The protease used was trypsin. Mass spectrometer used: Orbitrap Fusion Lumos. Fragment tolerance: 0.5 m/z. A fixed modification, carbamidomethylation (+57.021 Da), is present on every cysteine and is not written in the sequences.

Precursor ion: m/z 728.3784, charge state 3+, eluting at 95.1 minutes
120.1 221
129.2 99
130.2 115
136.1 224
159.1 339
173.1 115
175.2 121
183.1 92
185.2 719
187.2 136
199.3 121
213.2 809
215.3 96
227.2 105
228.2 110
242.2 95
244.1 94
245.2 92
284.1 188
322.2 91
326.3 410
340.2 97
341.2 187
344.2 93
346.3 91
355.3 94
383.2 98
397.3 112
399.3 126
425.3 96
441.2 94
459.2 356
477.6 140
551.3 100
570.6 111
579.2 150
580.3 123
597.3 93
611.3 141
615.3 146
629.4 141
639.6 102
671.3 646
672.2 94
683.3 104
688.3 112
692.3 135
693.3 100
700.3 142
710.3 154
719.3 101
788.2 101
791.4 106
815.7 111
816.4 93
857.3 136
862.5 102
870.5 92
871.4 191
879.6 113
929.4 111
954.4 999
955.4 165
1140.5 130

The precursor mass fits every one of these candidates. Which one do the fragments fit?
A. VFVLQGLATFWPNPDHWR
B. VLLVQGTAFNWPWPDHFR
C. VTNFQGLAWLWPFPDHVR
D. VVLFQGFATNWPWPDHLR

(B)
The b and y ions that match come to 7 for A, 15 for B, 2 for C and 7 for D.

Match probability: 99%
Marked peaks:
175.2  y1
322.2  y2
459.2  y3
671.3  y5
857.3  y6
954.4  y7
1140.5  y8
213.2  b2
326.3  b3
425.3  b4
615.3  b11²⁺
185.2  a2
929.4  y15²⁺ or b9
120.1  imm F
159.1  imm W
672.2  y5 M+1
955.4  y7 M+1